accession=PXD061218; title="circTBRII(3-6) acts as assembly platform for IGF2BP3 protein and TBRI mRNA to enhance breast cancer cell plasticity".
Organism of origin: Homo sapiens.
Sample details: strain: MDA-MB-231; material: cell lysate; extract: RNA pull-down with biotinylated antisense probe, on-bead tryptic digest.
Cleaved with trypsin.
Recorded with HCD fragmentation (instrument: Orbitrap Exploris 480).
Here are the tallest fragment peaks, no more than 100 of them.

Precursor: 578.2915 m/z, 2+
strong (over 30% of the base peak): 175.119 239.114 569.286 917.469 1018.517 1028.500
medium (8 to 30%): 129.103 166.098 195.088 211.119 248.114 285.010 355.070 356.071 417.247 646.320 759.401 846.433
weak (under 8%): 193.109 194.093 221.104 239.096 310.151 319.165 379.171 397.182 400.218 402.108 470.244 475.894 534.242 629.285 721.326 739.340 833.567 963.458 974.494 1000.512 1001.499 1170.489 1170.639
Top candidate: HTASINDLER
Reliability: near certain, 99%
Alternatives: none found
Modified residues: none
Elemental formula: C47H78N16O18
Precursor error: +0.4 ppm
Organism: Homo sapiens
Residues whose order the peaks leave open: N6-D7, L8-E9
Peaks accounted for:
- y8, 917.469
- y9, 1018.517
- p-H2O 2+, 569.286
- b2, 239.114
- y1, 175.119
- y7, 846.433
- y3, 417.247
- a2, 211.119
- y5, 646.320
- y6, 759.401
- y9-H2O, 1000.512
- b7, 739.340
- b7-H2O, 721.326
- b2-H2O, 221.104
- b9-H2O, 963.458
- b4-H2O, 379.171
- b4, 397.182
- b3, 310.151
- y5-NH3, 629.285
- y9-NH3, 1001.499
- y3-NH3, 400.218